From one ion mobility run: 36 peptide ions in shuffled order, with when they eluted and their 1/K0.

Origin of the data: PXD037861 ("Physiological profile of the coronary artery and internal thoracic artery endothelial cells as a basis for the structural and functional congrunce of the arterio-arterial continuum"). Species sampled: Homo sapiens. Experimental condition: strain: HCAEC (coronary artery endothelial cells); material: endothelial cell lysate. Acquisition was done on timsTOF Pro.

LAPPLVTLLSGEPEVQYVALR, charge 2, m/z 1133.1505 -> 1/K0 1.275, RT 45.9 min
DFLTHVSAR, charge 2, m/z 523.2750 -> 1/K0 0.879, RT 16.2 min
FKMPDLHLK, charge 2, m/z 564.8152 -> 1/K0 0.909, RT 23.0 min
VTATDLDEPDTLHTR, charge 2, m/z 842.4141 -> 1/K0 1.099, RT 15.9 min
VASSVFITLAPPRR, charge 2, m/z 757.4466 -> 1/K0 1.100, RT 25.5 min
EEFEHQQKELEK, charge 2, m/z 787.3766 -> 1/K0 1.026, RT 8.8 min
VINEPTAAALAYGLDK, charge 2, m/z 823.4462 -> 1/K0 1.075, RT 28.9 min
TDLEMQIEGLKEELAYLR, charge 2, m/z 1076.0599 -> 1/K0 1.247, RT 42.0 min
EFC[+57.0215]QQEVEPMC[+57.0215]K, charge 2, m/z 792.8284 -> 1/K0 1.030, RT 16.0 min
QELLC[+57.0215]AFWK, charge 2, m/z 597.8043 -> 1/K0 0.921, RT 32.5 min
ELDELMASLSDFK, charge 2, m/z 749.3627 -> 1/K0 1.046, RT 38.3 min
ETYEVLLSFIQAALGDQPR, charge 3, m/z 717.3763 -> 1/K0 0.972, RT 47.3 min
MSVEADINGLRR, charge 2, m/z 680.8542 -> 1/K0 1.030, RT 19.4 min
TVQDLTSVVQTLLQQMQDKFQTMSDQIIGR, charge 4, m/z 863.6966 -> 1/K0 1.062, RT 47.4 min
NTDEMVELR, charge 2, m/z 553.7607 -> 1/K0 0.898, RT 15.9 min
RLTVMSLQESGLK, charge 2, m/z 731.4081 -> 1/K0 1.048, RT 21.3 min
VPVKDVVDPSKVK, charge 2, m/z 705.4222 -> 1/K0 1.021, RT 13.0 min
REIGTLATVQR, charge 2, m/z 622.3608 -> 1/K0 0.946, RT 12.5 min
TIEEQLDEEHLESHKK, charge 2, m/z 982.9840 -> 1/K0 1.184, RT 13.4 min
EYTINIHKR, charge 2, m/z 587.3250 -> 1/K0 0.935, RT 10.5 min
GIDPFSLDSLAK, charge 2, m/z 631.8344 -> 1/K0 0.947, RT 32.7 min
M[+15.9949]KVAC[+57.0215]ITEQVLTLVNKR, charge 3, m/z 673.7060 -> 1/K0 0.953, RT 30.7 min
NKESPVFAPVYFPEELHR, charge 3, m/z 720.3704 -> 1/K0 0.973, RT 29.0 min
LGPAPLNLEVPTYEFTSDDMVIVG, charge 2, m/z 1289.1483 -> 1/K0 1.275, RT 46.2 min
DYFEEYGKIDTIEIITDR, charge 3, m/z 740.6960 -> 1/K0 0.913, RT 35.2 min
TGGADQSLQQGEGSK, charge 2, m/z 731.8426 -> 1/K0 0.981, RT 7.7 min
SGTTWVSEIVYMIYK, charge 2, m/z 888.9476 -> 1/K0 1.201, RT 46.9 min
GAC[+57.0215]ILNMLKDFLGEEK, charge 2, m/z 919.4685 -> 1/K0 1.190, RT 45.0 min
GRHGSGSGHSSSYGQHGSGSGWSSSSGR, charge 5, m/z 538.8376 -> 1/K0 0.873, RT 6.5 min
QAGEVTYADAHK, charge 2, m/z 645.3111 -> 1/K0 1.003, RT 8.3 min
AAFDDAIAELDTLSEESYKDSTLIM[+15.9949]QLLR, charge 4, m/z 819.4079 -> 1/K0 1.061, RT 47.1 min
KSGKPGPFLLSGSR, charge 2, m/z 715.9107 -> 1/K0 1.020, RT 14.1 min
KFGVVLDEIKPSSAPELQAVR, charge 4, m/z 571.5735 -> 1/K0 0.885, RT 28.0 min
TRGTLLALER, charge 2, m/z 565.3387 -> 1/K0 0.915, RT 16.6 min
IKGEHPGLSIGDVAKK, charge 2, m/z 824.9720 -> 1/K0 1.104, RT 12.5 min
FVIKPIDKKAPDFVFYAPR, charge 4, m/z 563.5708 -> 1/K0 0.862, RT 28.3 min